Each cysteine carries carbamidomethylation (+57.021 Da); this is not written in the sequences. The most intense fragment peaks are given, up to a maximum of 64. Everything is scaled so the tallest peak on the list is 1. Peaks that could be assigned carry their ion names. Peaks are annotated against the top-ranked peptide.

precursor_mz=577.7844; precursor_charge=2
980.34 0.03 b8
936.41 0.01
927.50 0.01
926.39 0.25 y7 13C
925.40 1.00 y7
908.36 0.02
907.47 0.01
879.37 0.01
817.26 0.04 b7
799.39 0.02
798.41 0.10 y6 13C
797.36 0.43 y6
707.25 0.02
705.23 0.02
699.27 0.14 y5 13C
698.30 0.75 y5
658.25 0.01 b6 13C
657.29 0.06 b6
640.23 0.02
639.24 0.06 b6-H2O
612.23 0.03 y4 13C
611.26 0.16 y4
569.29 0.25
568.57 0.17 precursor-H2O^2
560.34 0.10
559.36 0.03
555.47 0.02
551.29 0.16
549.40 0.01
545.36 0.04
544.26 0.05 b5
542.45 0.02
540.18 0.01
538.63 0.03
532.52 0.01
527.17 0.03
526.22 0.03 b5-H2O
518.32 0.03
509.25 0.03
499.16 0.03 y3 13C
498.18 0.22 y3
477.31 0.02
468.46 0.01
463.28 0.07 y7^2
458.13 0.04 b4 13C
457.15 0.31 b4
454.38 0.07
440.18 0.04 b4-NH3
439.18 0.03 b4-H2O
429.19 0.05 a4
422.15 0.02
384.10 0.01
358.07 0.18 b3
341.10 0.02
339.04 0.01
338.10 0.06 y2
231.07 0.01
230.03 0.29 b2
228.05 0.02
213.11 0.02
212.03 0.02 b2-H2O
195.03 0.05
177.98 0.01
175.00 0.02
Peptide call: TQQVSLCYR (confidence 0.99)
Modified residues: only the fixed ones
Molecular formula: C48H79N15O16S
Monoisotopic mass: 1153.5550 Da
Precursor mass error: -0.6 ppm
Bonds covered: 7 of 8

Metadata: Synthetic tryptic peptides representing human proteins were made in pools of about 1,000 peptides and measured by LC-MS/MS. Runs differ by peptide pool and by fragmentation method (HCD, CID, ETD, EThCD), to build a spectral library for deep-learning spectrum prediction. The sample: run type: standard; material: synthetic tryptic peptide pool. Fragmentation was carried out by CID, with Orbitrap Fusion ETD as the instrument. Expect fragment mass errors of up to 0.5 m/z. Sample: chemically synthesised peptides.